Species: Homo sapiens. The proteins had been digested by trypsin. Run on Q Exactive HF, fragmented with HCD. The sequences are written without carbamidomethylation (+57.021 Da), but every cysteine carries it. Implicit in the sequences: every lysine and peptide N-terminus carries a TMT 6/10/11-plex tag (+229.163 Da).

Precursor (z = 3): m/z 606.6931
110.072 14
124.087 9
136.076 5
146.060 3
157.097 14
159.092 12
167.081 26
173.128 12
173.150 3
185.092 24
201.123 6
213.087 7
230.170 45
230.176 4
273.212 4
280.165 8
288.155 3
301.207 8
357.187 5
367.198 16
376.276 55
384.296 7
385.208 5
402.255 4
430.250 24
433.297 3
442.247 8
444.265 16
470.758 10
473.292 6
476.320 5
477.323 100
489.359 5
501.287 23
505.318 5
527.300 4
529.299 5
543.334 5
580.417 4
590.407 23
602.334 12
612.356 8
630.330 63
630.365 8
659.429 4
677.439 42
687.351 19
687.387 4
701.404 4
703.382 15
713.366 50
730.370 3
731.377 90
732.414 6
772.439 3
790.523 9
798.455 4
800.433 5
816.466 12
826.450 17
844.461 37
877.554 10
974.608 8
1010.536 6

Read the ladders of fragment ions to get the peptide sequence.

The neutral mass of the precursor (m/z 606.6931, 3+) is 1817.057 Da.

The y-ion series, read from the C-terminus, with a start of 19.018 (water plus a proton):
y1 376.276: +357.258 = K(+229.16)
y2 477.323: +101.047 = T
y3 590.407: +113.084 = L/I
y4 677.439: +87.032 = S
y5 790.523: +113.084 = L/I
y6 877.554: +87.031 = S
y7 974.608: +97.054 = P
Interval from the last y ion to the full peptide (MH+): 843.46 = residues not identified by this step

b series, N-terminal residue first, counted from a proton (1.007):
b1 301.207: +300.200 = A with the terminal +229.16
b2 430.250: +129.043 = E
b3 501.287: +71.037 = A
b4 630.330: +129.043 = E
b5 731.377: +101.047 = T
b6 844.461: +113.084 = L/I

Match = AEAETLPSLSITK, mass (calc.) = 1817.055 Da. The steps do not tell L from I, so the letters chosen there are not shown by the ladders.

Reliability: 99%
Fragment matches:
mz,ion
157.097,internal-PS-28
167.081,internal-PS-18
173.128,internal-SL-28
185.092,internal-PS
201.123,internal-SL
230.170,whole tag
273.212,a1
288.155,internal-SLS
301.207,b1
376.276,y1
385.208,internal-PSLS
402.255,a2
430.250,b2
473.292,a3
477.323,y2
501.287,b3
590.407,y3
602.334,a4
630.330,b4
659.429,y4-18
677.439,y4
703.382,a5
713.366,b5-18
731.377,b5
790.523,y5
816.466,a6
826.450,b6-18
844.461,b6
877.554,y6
974.608,y7
1010.536,b8-18